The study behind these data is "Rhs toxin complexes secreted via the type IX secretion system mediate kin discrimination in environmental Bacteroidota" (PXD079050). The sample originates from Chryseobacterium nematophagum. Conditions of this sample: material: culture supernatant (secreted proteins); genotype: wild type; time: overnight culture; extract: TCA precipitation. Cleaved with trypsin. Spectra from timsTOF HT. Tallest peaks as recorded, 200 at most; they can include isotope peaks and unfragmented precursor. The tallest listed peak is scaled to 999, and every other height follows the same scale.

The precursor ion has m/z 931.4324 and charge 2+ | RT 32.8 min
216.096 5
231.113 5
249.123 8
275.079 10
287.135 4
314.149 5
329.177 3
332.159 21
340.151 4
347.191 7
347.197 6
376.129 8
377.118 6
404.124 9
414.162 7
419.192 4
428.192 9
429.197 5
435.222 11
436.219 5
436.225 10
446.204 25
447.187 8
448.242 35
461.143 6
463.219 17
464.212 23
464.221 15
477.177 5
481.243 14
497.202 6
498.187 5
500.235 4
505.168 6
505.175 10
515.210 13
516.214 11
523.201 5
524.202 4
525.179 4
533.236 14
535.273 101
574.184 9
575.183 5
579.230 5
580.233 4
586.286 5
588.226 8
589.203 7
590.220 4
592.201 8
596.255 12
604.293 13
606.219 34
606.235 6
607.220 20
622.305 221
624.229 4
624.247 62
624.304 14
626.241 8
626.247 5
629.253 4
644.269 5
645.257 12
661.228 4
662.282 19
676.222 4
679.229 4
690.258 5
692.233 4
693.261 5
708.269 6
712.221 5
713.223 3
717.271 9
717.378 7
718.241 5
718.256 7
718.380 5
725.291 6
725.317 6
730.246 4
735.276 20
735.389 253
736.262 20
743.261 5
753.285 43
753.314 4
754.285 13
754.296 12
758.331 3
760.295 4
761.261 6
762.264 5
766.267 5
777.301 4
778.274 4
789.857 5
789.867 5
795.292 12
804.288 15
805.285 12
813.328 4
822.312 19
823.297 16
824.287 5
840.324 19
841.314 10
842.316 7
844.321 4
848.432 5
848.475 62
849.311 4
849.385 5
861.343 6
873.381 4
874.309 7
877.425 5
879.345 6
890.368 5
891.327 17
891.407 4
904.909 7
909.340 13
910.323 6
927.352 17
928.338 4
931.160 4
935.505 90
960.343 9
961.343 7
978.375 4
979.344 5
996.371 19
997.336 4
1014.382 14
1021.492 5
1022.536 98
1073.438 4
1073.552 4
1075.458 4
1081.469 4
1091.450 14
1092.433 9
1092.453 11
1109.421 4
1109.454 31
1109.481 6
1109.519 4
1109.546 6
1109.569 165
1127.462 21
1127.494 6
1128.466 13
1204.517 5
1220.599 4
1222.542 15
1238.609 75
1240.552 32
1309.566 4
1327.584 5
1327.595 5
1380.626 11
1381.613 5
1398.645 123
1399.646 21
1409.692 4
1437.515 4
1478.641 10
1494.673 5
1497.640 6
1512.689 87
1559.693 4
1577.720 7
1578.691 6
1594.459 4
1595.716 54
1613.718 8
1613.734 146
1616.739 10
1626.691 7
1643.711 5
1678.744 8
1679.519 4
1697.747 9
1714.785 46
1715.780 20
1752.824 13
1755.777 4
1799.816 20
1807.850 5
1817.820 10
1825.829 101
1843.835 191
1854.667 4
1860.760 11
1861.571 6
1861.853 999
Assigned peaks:
- 347.191: y3 +EAK
- 448.242: y4 +T
- 535.273: y5 +S
- 622.305: y6 +S
- 735.389: y7 +L
- 848.475: y8 +I
- 935.505: y9 +S
- 1022.536: y10 +S
- 1109.569: y11 +S
- 1238.609: y12 +E
- 1398.645: y13 +C[Carbamidomethyl]
- 1512.689: y14 +N
- 1613.734: y15 +T
- 1714.785: y16 +T
- 249.123: b2 +FT
- 464.212: b4 +TN
- 624.247: b5 +C[Carbamidomethyl]
- 753.285: b6 +E
- 840.324: b7 +S
- 927.352: b8 +S
- 1014.382: b9 +S
- 1127.462: b10 +I
- 1240.552: b11 +L
- 1327.584: b12 +S
- 329.177: y3-H2O
- 604.293: y6-H2O
- 717.378: y7-H2O
- 1220.599: y12-H2O
- 1380.626: y13-H2O
- 1381.613: y13-NH3
- 1494.673: y14-H2O
- 1595.716: y15-H2O
- 849.385: y16-NH3²⁺
- 231.113: b2-H2O
- 332.159: b3-H2O
- 446.204: b4-H2O
- 447.187: b4-NH3
- 606.235: b5-H2O
- 735.276: b6-H2O
- 736.262: b6-NH3
- 822.312: b7-H2O
- 823.297: b7-NH3
- 909.340: b8-H2O
- 910.323: b8-NH3
- 996.371: b9-H2O
- 1109.454: b10-H2O
- 1222.542: b11-H2O
- 1309.566: b12-H2O
- 1497.640: b14-H2O
- 1626.691: b15-H2O
- 1697.747: b16-H2O
- 436.219: a4
- 725.291: a6
- 1861.853: p
- 216.096: int TN
- 275.079: int NC[Carbamidomethyl]
- 376.129: int TNC[Carbamidomethyl]
- 404.124: int NC[Carbamidomethyl]E
- 477.177: int TTNC[Carbamidomethyl]
- 505.175: int TNC[Carbamidomethyl]E
- 718.380: y7-H2O 13C
- 754.285: b6 13C
- 1128.466: b10 13C
- 1399.646: y13 13C
- 1715.780: y16 13C
Sequence: FTTNC[Carbamidomethyl]ESSSILSSTEAK (0.99)
Molecular formula: C76H124N20O32S | Precursor error: +4.9 ppm | Share of listed intensity explained: 73% | Bonds covered: 14 of 16 | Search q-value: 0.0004 | Taxon: Chryseobacterium nematophagum | Termini: one end was not made by the enzyme